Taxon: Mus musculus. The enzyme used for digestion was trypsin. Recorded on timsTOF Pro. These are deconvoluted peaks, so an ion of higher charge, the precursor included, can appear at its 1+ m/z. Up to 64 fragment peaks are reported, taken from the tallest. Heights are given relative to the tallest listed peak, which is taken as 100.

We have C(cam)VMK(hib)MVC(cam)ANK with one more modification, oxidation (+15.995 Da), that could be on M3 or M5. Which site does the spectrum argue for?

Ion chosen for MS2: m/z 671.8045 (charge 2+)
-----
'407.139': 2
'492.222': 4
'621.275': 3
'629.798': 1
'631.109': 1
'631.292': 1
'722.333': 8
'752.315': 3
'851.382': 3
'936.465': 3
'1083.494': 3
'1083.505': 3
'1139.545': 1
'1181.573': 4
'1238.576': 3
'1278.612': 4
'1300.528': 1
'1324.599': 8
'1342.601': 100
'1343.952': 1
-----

M3 is the site: C(cam)VM(ox)K(hib)MVC(cam)ANK. On the basis of b4 at 621.275, y6 at 722.333 and y7 at 936.465, the site that fits is M3, not M5.

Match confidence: 90%
Fragment annotation: [(492.222, "y4"), (722.333, "y6"), (936.465, "y7"), (1083.505, "y8"), (407.139, "b3"), (621.275, "b4"), (752.315, "b5"), (851.382, "b6"), (1342.601, "prec")]